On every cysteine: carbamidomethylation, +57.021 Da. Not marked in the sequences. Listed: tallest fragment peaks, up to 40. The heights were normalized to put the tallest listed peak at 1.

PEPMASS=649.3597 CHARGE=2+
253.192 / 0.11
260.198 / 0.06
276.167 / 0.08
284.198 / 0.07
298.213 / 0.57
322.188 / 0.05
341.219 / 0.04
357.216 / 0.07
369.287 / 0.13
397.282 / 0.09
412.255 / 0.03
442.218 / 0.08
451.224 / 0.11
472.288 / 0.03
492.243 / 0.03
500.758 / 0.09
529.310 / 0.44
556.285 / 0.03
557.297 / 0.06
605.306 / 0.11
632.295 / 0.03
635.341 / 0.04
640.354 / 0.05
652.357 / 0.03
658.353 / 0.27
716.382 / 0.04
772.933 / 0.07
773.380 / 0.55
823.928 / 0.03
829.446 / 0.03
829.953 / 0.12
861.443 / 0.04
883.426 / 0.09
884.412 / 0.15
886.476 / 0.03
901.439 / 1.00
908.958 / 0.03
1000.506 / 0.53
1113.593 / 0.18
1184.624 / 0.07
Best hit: IALVQDEPGVTR
Probability: 99%
Could also be: n/a
Modified residues: none | Molecular formula: C56H96N16O19 | Calculated monoisotopic mass: 1296.7038 Da | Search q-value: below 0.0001 | Protein: GTPase Der (der, Q1D5X5) | Measured neutral mass: 1296.705 Da | Residues whose order the peaks leave open: P8-V10, T11-R12
Peak identities:
276.167	y2
284.198	int ALV
298.213	b3
341.219	int LVQ
369.287	a4
397.282	b4
412.255	int ALVQ
442.218	y8-H2O++
451.224	y8++
492.243	y9-NH3++
500.758	y9++
529.310	y5
557.297	y10++
658.353	y6
773.380	y7
883.426	y8-H2O
884.412	y8-NH3
901.439	y8
1000.506	y9
1113.593	y10
1184.624	y11

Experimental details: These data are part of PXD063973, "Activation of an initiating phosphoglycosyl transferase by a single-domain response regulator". Biological source: Myxococcus xanthus DK 1622. Recorded for this sample: strain: DK1622 background; material: cells. The digesting enzyme was trypsin. Recorded with HCD fragmentation (instrument: Orbitrap Exploris 480).